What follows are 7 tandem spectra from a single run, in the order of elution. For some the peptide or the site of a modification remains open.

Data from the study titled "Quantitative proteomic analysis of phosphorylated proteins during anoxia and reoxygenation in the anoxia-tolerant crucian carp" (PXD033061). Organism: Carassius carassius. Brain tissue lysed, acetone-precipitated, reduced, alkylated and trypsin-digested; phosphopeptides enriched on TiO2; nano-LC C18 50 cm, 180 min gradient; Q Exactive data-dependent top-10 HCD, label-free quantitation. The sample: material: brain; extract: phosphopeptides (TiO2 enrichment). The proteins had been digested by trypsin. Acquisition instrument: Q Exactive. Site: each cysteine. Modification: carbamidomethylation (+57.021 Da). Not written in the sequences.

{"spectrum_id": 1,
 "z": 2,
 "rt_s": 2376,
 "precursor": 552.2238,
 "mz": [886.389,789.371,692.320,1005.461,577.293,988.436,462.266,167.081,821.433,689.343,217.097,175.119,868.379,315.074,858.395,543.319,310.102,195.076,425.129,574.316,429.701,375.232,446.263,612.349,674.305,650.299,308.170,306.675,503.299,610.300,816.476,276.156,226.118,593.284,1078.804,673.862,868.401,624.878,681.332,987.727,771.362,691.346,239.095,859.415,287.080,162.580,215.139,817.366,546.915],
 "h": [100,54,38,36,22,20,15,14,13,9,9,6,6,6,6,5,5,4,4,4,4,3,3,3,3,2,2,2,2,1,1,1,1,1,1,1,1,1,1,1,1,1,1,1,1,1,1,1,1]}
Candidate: FS[+79.9663]PDDSTVR (confidence 99%)
Protein match: LOW QUALITY PROTEIN: microtubule-associated protein 1A-like (LOC113106275, A0A6P6PRR7)
Explained peaks: 789.371 is y7, 692.320 is y6, 577.293 is y5, 462.266 is y4, 217.097 is b2-H3PO4, 175.119 is y1, 315.074 is b2, 858.395 is y8-H3PO4, 429.701 is y8-H3PO4++, 375.232 is y3, 674.305 is y6-H2O, 771.362 is y7-H2O, 287.080 is a2

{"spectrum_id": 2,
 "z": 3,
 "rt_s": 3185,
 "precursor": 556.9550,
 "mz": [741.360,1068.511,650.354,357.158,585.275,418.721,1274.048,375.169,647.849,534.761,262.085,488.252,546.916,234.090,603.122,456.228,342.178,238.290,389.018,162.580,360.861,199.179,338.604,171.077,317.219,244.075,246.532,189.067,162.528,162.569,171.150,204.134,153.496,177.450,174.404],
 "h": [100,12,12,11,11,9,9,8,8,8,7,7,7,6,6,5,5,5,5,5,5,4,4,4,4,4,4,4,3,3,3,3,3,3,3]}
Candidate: CTLLINNVGVEHSGR (confidence 99%)
Explained peaks: 741.360 is y7, 1068.511 is y10, 357.158 is b3-H2O, 585.275 is y5, 375.169 is b3, 647.849 is y12++, 534.761 is y10++, 262.085 is b2, 488.252 is b4, 234.090 is a2, 456.228 is y4, 342.178 is int(INN), 244.075 is b2-H2O

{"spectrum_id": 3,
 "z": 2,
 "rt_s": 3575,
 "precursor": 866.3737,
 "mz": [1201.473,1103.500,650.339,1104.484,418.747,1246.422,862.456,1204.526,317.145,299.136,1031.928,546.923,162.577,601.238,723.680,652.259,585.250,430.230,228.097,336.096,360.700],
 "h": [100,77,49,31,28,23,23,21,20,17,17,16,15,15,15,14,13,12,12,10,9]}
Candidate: GSTAITPGT[+79.9663]PPSYSCR (confidence 60%); else GSTAITPGTPPS[+79.9663]YSCR (confidence 20%); else GSTAITPGTPPSYS[+79.9663]CR (confidence 5%)
The peaks do not settle the modification site.
Protein match: Microtubule-associated protein (LOC113108378, A0A6P6Q501)
Explained peaks (first sequence): 1201.473 is y10, 1103.500 is y10-H3PO4, 317.145 is b4, 299.136 is b4-H2O, 601.238 is y10++, 585.250 is y4, 430.230 is b5, 228.097 is b3-H2O, 336.096 is int(PGT[+79.9663])

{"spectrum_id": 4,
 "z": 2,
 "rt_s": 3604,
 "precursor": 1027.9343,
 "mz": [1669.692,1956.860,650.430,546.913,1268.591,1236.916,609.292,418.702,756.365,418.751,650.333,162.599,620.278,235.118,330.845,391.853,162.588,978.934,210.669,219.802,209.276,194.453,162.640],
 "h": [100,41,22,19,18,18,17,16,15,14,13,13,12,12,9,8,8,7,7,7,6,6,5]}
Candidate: GGDGVPHS[+79.9663]PVSNDFGYGGQK (confidence 90%)
Protein match: Far upstream element-binding protein 1-like (LOC113046008, A0A6P6JSE1)
Explained peaks: 1669.692 is y15, 1268.591 is y12, 609.292 is y6, 756.365 is y7, 620.278 is b7, 235.118 is int(PH), 978.934 is p-H3PO4++

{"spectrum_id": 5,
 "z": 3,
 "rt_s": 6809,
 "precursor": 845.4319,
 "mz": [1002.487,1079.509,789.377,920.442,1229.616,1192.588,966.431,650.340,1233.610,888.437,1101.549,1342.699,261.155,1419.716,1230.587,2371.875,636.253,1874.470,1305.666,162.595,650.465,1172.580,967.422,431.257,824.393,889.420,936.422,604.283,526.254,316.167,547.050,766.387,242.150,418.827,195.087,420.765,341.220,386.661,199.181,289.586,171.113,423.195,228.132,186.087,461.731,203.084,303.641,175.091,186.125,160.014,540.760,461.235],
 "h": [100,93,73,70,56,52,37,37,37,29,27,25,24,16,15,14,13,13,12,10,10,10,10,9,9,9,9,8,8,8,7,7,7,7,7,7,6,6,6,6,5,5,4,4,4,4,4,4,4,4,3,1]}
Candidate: GHLDNISNN[+0.9840]LLIGAVNVENDAVNK (confidence 50%); else GHLDNISN[+0.9840]NLLIGAVNVENDAVNK (confidence 25%); else GHLDN[+0.9840]ISNNLLIGAVNVENDAVNK (confidence 20%)
The peaks do not settle the modification site.
Protein match: Aconitate hydratase, mitochondrial (aco2, A0A6P6QGZ8)
Explained peaks (first sequence): 1002.487 is y9, 1079.509 is b10, 789.377 is y7, 1229.616 is y12, 1192.588 is b11, 966.431 is b9, 888.437 is y8, 1101.549 is y10, 1342.699 is y13, 261.155 is y2, 1305.666 is b12, 1172.580 is y11, 431.257 is y4, 242.150 is int(IGA), 195.087 is b2, 341.220 is int(IGAV), 171.113 is int(IG), 423.195 is b4, 228.132 is int(NI)

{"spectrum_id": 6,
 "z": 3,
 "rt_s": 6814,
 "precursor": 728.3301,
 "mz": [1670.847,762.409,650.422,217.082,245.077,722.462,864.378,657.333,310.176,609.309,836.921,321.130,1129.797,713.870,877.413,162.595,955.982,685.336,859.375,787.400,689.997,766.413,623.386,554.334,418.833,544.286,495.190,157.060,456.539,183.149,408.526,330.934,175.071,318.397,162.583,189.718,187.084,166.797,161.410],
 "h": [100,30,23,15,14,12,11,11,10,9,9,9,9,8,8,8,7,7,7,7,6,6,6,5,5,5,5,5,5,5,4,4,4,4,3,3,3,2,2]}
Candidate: SSGS[+79.9663]NPFLDIAHDPNAAVYK (confidence 65%); else SS[+79.9663]GSNPFLDIAHDPNAAVYK (confidence 10%); else S[+79.9663]SGSNPFLDIAHDPNAAVYK (confidence 10%)
The peaks do not settle the modification site.
Protein match: PH and SEC7 domain-containing protein 2 (psd3l, A0A6P6Q5W6)
Explained peaks (first sequence): 1670.847 is y15, 762.409 is y7, 657.333 is y12++, 310.176 is y2, 713.870 is y13++, 955.982 is y18-H3PO4++, 787.400 is y14++, 157.060 is b2-H2O, 175.071 is b2

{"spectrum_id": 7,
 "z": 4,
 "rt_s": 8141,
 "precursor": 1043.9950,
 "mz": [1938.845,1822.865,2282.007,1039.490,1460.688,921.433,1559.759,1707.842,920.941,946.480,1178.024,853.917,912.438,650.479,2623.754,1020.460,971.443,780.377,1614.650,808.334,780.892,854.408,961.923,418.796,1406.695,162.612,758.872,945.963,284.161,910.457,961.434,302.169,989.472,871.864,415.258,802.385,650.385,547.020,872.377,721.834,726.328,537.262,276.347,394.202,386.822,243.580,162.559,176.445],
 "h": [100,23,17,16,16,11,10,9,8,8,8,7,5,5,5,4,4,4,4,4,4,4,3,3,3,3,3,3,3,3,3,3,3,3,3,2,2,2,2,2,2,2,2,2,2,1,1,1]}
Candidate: STLIVDEIHSYSDVFLPGSTVPAGAPHSSS[+79.9663]PQTEHSAGGR at M+2 (confidence 45%); else STLIVDEIHSYSDVFLPGSTVPAGAPHS[+79.9663]SSPQTEHSAGGR at M+2 (confidence 10%); else STLIVDEIHSYSDVFLPGSTVPAGAPHSS[+79.9663]SPQTEHSAGGR at M+2 (confidence 5%)
The peaks do not settle the modification site.
Explained peaks (first sequence): 1039.490 is y10, 1460.688 is b13, 1559.759 is b14, 853.917 is b15++, 780.377 is b14++, 1614.650 is y15, 284.161 is b3-H2O, 910.457 is b16++, 302.169 is b3, 871.864 is y17++, 415.258 is b4, 721.834 is b13-H2O++